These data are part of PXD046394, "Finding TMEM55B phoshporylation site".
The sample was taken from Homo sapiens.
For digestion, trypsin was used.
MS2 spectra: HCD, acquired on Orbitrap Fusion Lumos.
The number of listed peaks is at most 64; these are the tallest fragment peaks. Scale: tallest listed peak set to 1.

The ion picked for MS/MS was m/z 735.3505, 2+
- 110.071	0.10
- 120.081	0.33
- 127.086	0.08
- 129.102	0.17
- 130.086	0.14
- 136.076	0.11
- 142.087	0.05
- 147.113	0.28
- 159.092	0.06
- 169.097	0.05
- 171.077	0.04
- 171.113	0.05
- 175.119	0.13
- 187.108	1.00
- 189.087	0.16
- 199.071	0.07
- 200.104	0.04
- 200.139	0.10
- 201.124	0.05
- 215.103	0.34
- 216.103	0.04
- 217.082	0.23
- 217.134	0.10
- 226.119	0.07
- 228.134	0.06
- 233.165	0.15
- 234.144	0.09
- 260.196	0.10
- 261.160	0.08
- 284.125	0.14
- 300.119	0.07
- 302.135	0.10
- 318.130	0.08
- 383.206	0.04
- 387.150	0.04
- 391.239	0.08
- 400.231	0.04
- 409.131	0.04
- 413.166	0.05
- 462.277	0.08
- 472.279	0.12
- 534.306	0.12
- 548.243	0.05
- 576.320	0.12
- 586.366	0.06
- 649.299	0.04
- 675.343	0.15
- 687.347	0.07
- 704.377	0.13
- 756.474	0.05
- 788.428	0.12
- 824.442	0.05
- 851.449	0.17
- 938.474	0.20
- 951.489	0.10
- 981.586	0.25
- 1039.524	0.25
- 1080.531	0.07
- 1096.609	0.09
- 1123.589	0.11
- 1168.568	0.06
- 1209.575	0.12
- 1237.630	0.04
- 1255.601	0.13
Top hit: DVSETSFQNAMLK, confident
Molecular formula: C62H100N16O23S; Measured neutral mass: 1468.686 Da; Stretches of unproven order: D1-V2
Assignments: 120.081 is immonium F, 129.102 is y1-H2O, 130.086 is y1-NH3, 147.113 is y1, 171.077 is int TS-H2O, 187.108 is a2, 189.087 is int TS, 199.071 is int SE-H2O, 215.103 is b2, 217.082 is int SE, 260.196 is y2, 284.125 is b3-H2O, 300.119 is int SET-H2O, 302.135 is b3, 318.130 is int SET, 391.239 is y3, 413.166 is b4-H2O, 462.277 is y4, 576.320 is y5, 687.347 is y6-NH3, 704.377 is y6, 851.449 is y7, 938.474 is y8, 1039.524 is y9, 1168.568 is y10, 1255.601 is y11